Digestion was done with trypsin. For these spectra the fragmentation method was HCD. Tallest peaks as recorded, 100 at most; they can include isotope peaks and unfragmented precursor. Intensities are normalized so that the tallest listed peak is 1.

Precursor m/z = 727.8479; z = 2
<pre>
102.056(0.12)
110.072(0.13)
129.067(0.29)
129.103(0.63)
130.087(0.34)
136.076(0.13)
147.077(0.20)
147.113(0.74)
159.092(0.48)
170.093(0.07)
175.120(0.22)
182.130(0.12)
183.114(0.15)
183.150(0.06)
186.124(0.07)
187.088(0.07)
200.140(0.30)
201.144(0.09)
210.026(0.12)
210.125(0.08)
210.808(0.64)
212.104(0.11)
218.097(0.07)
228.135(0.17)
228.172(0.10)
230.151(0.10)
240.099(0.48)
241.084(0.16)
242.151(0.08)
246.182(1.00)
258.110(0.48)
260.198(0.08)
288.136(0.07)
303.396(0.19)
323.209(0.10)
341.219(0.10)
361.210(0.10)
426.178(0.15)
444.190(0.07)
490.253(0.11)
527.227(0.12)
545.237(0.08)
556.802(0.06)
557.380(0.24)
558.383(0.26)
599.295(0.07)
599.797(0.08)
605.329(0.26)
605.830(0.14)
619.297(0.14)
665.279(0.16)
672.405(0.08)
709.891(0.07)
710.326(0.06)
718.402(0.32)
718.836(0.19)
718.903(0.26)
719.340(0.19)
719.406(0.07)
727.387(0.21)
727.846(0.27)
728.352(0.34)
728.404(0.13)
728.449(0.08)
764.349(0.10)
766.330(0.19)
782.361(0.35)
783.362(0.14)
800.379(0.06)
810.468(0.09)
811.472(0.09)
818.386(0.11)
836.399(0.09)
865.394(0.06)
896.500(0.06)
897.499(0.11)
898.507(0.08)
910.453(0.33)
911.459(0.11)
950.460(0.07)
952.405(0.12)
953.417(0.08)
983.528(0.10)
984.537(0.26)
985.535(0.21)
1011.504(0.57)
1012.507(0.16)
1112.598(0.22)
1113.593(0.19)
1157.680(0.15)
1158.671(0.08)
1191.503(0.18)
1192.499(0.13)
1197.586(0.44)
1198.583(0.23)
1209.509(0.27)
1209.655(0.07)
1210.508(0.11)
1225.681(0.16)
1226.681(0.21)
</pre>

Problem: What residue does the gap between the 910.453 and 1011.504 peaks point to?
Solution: gap=101.051; residue=threonine (T); residue mass=101.048

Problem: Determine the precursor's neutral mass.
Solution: 1453.681 Da = 2 × (m/z − 1.00728).

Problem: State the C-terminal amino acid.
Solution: K, lysine.

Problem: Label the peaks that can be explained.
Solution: 147.113: y1 +K, 246.182: y2 +V, 361.210: y3 +D, 490.253: y4 +E, 619.297: y5 +E, 782.361: y6 +Y, 910.453: y7 +K, 1011.504: y8 +T, 1197.586: y9 +W, 599.295: y9++, 258.110: b2 +EQ, 444.190: b3 +W, 545.237: b4 +T, 836.399: b6 +KY, 1209.509: b9 +EED, 129.103: y1-H2O, 130.087: y1-NH3, 228.172: y2-H2O, 764.349: y6-H2O, 240.099: b2-H2O, 241.084: b2-NH3, 426.178: b3-H2O, 527.227: b4-H2O, 818.386: b6-H2O, 1191.503: b9-H2O, 102.056: a1, 718.836: p-H2O++, 719.340: p-NH3++, 727.846: p++, 230.151: TK internal, 288.136: WT internal, 136.076: imm Y, 159.092: imm W, 599.797: y9++ isotope, 728.352: p++ isotope, 783.362: y6 isotope, 911.459: y7 isotope, 1012.507: y8 isotope, 1192.499: b9-H2O isotope, 1198.583: y9 isotope, 1210.508: b9 isotope

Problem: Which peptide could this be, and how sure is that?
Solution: EQWTKYEEDVK
Confidence: very strong
Also possible: none
Probable second peptide in the scan: QVLQSSHDGLVIR (2+, m/z 726.41): 175.120: y1, 228.135: b2, 341.219: b3, 557.380: y5, 672.405: y6, 896.500: y8, 983.528: y9